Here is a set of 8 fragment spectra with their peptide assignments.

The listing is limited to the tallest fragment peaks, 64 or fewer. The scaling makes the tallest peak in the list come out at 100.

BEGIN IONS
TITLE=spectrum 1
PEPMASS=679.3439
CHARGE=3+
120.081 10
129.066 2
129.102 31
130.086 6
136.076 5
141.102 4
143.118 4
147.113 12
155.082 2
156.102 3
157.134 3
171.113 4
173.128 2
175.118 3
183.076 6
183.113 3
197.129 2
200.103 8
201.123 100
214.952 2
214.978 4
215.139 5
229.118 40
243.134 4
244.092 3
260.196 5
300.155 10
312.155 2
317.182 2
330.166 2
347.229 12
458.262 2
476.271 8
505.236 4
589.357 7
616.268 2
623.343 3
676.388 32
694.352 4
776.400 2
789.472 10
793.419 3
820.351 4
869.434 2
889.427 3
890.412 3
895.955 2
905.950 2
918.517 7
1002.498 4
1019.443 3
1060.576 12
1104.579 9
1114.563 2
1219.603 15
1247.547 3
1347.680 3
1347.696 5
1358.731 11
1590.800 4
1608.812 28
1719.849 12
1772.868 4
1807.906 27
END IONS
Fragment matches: 120.081 [imm(F)] | 129.102 [y(1)-H2O] | 130.086 [y(1)-NH3] | 147.113 [y(1)] | 200.103 [AQ internal] | 201.123 [a(2)] | 215.139 [EI-CO internal] | 229.118 [b(2)] | 243.134 [EI internal] | 260.196 [y(2)] | 300.155 [b(3)] | 312.155 [EIS-H2O internal] | 330.166 [EIS internal] | 347.229 [y(3)] | 458.262 [y(4)-H2O] | 476.271 [y(4)] | 589.357 [y(5)] | 676.388 [y(6)] | 776.400 [y(14)(2+)] | 789.472 [y(7)] | 918.517 [y(8)] | 1104.579 [y(10)] | 1219.603 [y(11)] | 1247.547 [b(12)] | 1347.696 [y(12)] | 1590.800 [y(15)-H2O] | 1608.812 [y(15)] | 1719.849 [y(16)-NH3] | 1807.906 [y(17)]
Top candidate: DIAQGGFKDGEEISLESLK (99%)

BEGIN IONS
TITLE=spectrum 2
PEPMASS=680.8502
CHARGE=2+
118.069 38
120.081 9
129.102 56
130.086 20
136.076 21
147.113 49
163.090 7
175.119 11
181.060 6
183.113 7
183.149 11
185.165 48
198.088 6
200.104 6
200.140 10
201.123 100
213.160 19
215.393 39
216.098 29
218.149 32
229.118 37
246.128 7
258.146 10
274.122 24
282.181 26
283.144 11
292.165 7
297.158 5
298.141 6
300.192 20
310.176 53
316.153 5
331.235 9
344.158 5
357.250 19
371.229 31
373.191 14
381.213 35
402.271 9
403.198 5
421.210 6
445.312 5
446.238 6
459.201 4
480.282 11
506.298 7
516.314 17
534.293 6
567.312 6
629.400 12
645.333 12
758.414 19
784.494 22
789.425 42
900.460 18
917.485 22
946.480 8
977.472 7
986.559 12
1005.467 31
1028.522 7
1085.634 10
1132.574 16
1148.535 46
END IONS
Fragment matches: 175.119 [y(1)] | 185.165 [a(2)] | 213.160 [b(2)] | 282.181 [b(3)-H2O] | 300.192 [b(3)] | 446.238 [y(4)] | 645.333 [y(6)] | 758.414 [y(7)] | 946.480 [y(9)] | 1148.535 [y(11)]
Top candidate: VISDGMLQAAAER (99%)

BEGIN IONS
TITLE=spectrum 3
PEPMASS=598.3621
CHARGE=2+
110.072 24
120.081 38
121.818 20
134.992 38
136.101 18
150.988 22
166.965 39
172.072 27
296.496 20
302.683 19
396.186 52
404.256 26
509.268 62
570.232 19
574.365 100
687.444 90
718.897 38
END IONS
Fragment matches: 172.072 [GN internal] | 396.186 [b(4)] | 404.256 [y(3)] | 509.268 [b(5)] | 574.365 [y(5)] | 687.444 [y(6)]
Top candidate: [Gln->pyro-Glu]-QLGNILGLTRK (90%)

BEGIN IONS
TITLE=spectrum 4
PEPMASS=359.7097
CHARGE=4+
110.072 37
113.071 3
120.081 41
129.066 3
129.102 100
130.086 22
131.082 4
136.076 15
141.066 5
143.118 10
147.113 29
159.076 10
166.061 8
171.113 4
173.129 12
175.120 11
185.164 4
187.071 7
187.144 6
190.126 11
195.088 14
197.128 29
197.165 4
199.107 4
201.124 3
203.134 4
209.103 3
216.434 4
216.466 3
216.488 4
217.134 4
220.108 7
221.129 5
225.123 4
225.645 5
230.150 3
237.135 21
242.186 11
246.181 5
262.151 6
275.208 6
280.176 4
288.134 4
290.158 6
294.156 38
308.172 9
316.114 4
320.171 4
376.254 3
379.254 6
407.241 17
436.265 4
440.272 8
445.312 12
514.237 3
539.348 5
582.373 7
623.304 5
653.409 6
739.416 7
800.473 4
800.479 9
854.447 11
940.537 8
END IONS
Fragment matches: 110.072 [imm(H)] | 120.081 [imm(F)] | 129.102 [y(1)-H2O] | 130.086 [y(1)-NH3] | 147.113 [y(1)] | 237.135 [b(2)] | 275.208 [y(2)] | 294.156 [b(3)] | 308.172 [HGL internal] | 407.241 [b(4)] | 436.265 [HGLK internal] | 445.312 [y(4)] | 582.373 [y(5)] | 653.409 [y(6)] | 800.479 [y(7)] | 854.447 [b(9)] | 940.537 [y(9)-H2O]
Top candidate: VHGLAGTFAHGLKK (99%)

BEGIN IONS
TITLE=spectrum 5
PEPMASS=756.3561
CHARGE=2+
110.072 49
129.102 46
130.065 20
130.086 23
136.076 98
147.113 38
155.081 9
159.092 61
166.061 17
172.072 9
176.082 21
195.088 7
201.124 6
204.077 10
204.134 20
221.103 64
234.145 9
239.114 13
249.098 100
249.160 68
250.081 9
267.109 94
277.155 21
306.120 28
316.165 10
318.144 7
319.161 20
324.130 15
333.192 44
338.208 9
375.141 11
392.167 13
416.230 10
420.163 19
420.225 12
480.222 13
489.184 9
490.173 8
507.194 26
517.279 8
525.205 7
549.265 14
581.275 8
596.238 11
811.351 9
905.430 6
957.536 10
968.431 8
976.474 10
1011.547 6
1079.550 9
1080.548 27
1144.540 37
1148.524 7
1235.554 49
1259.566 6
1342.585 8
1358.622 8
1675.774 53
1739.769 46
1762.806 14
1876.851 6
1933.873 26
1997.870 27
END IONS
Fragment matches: 129.102 [y(1)-H2O] | 130.086 [y(1)-NH3] | 136.076 [imm(Y)] | 147.113 [y(1)] | 159.092 [imm(W)] | 234.145 [y(2)] | 249.160 [a(2)] | 277.155 [b(2)] | 420.225 [y(3)] | 480.222 [y(8)-NH3(2+)] | 549.265 [y(4)] | 905.430 [y(7)] | 976.474 [y(8)] | 1148.524 [y(10)] | 1235.554 [y(11)]
Top candidate: YLSGDADQIEWSK (99%)

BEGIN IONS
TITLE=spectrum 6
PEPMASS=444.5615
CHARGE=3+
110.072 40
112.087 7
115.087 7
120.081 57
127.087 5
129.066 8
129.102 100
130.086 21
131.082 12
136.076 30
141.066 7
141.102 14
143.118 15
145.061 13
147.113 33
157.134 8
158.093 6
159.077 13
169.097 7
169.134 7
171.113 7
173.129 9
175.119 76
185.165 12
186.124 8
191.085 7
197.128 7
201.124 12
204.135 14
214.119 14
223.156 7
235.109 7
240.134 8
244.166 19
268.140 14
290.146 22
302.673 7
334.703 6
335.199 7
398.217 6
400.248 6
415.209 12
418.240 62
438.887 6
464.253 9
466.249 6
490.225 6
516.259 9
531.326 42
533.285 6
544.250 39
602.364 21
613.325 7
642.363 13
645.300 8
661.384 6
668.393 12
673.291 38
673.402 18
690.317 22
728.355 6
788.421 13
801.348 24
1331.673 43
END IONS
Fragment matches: 112.087 [imm(R-NH3)] | 120.081 [imm(F)] | 158.093 [y(1)-NH3] | 175.119 [y(1)] | 268.140 [b(2)] | 290.146 [y(2)] | 415.209 [b(3)] | 418.240 [y(3)] | 438.887 [parent-NH3(3+)] | 516.259 [a(4)] | 531.326 [y(4)] | 544.250 [b(4)] | 642.363 [y(5)-NH3] | 645.300 [a(5)] | 673.291 [b(5)] | 788.421 [y(6)] | 801.348 [b(6)] | 1331.673 [parent]
Top candidate: [Gln->pyro-Glu]-QRFEEQLKDR (99%)

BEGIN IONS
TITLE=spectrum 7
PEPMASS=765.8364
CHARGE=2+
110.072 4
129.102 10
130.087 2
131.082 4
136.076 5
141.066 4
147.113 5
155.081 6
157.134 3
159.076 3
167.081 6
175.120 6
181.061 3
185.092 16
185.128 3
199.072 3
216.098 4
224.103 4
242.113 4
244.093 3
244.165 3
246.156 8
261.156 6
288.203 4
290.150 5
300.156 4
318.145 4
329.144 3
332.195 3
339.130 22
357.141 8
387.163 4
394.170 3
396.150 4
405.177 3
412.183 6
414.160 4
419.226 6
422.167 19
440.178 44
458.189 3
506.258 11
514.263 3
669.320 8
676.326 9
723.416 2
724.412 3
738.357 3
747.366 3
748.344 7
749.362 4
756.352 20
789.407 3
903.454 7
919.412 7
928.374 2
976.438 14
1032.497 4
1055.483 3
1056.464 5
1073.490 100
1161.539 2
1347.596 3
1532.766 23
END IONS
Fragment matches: 129.102 [y(1)-H2O] | 130.087 [y(1)-NH3] | 131.082 [GT-CO internal] | 136.076 [imm(Y)] | 141.066 [GT-H2O internal] | 147.113 [y(1)] | 155.081 [PG internal] | 159.076 [GT internal] | 181.061 [b(2)-H2O] | 199.072 [b(2)] | 261.156 [y(2)] | 300.156 [TTP internal] | 318.145 [PGY internal] | 329.144 [a(4)] | 332.195 [y(3)] | 339.130 [b(4)-H2O] | 357.141 [b(4)] | 405.177 [PGYS internal] | 419.226 [y(4)] | 440.178 [b(5)-H2O] | 458.189 [b(5)] | 506.258 [y(5)] | 669.320 [y(6)] | 756.352 [y(7)] | 919.412 [y(8)] | 976.438 [y(9)] | 1055.483 [y(10)-H2O] | 1056.464 [y(10)-NH3] | 1073.490 [y(10)]
Top candidate: [Gln->pyro-Glu]-QSGTTPGYSYSSANK (99%)

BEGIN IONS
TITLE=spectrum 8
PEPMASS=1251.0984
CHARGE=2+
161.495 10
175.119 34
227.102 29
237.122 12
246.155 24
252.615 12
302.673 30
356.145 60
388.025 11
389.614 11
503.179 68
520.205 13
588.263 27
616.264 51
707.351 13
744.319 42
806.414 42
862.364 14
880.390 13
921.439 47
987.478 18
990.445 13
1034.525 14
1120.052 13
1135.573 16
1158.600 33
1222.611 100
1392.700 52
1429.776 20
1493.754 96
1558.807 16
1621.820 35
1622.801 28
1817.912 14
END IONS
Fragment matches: 175.119 [y(1)] | 227.102 [PE internal] | 237.122 [a(2)] | 246.155 [y(2)] | 356.145 [PEE internal] | 503.179 [PEEM[Oxidation] internal] | 616.264 [PEEM[Oxidation]I internal] | 707.351 [y(6)] | 744.319 [PEEM[Oxidation]IQ internal] | 806.414 [y(7)] | 862.364 [b(7)-H2O] | 921.439 [y(8)] | 1034.525 [y(9)] | 1135.573 [y(10)] | 1158.600 [y(11)-CH4SO] | 1222.611 [y(11)] | 1392.700 [y(13)] | 1493.754 [y(14)] | 1621.820 [y(15)]
Top candidate: TYPEEM[Oxidation]IQTGISTIDVM[Oxidation]NSIAR (99%)

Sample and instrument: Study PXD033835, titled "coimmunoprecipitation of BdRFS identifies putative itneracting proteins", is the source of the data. Material from Brachypodium distachyon was analysed. The protease here was trypsin. Measured on Q Exactive HF. Fragment peaks have been charge-reduced to 1+ wherever their charge could be determined.